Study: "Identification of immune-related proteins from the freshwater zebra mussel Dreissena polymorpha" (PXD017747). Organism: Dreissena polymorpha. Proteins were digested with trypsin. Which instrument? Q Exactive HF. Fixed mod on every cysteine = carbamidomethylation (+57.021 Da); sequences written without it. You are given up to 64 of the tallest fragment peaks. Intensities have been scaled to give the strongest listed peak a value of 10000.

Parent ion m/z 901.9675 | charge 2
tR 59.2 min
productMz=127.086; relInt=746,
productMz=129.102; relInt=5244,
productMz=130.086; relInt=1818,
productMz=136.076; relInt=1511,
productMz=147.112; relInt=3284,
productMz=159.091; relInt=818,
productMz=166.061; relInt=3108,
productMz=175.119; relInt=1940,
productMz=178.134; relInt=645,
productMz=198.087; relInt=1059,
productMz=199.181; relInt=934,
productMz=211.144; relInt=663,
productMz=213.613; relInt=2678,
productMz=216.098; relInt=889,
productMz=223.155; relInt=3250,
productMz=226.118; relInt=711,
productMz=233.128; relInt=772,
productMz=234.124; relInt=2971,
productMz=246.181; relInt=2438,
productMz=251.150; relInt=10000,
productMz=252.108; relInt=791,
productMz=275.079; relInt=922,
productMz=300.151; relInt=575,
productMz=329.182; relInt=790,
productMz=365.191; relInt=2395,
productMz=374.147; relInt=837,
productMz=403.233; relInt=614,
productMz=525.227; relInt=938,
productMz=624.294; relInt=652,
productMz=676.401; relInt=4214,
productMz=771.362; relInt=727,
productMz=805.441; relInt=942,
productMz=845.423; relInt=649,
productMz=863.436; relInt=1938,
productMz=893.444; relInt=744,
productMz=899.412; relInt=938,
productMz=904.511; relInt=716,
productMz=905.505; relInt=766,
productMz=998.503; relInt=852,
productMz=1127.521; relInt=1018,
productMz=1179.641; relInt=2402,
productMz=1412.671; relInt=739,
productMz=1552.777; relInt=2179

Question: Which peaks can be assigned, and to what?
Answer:
  147.11 y_1+
  246.18 y_2+
  676.40 y_6+
  805.44 y_7+
  403.23 y_7++
  904.51 y_8+
  1179.64 y_10+
  1552.78 y_13+
  845.42 y_14++
  251.15 b_2+
  365.19 b_3+
  525.23 b_4+
  624.29 b_5+
  771.36 b_6+
  899.41 b_7+
  998.50 b_8+
  1127.52 b_9+
  129.10 y_1-H2O+
  130.09 y_1-NH3+
  223.16 a_2+
  893.44 p-NH3++
  252.11 int HN
  275.08 int NC
  374.15 int NCV
  136.08 imm Y

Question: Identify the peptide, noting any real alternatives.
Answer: {"LHNCVFQVEGPYIVK": "99%"}

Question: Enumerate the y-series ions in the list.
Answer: y1, y2, y6, y7, y8, y10, y13 and y14.